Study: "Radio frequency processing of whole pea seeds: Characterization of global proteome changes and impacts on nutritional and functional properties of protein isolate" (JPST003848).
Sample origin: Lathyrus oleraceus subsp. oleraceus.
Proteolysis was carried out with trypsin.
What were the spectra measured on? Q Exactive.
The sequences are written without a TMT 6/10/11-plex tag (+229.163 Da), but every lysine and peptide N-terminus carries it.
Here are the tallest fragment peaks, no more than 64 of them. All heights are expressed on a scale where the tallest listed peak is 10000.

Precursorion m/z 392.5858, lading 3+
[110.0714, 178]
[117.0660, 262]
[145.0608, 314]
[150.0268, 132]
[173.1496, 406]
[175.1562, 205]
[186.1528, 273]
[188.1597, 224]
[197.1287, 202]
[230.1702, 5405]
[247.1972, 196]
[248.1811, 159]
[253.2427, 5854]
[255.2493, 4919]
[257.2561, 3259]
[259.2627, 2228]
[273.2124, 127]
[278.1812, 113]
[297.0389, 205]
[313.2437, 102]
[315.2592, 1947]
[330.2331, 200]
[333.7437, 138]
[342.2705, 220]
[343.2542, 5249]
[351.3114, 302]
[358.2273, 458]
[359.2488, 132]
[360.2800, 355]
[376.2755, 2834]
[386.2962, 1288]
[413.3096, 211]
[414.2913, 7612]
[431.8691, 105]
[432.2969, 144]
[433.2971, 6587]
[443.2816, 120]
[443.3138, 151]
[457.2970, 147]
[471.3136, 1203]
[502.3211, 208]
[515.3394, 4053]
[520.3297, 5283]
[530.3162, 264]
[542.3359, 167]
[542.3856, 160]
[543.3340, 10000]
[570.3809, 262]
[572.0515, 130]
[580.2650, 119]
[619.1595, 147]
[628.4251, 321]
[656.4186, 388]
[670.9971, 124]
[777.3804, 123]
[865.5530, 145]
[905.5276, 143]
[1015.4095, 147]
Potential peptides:
#1 LAEISGK (confidence 0.98)
Mods: only the fixed ones; Share of listed intensity explained: 68%; Cleavages seen: 6 of 6; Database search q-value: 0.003; Source protein: Phosphoglycerate kinase (KIW84_010284, A0A9D5BBA5); Measured neutral mass: 1174.736 Da; Order not shown by the fragments: none
Matched peaks:
ion	m/z
b3	543.3340
b2	414.2913
y2	433.2971
intact tag	230.1702
y3	520.3297
b1	343.2542
a3	515.3394
y1	376.2755
a1	315.2592
a2	386.2962
b4	656.4186
a4	628.4251
int. SG	145.0608
int. SG-CO	117.0660
y3-H2O	502.3211
y1-NH3	359.2488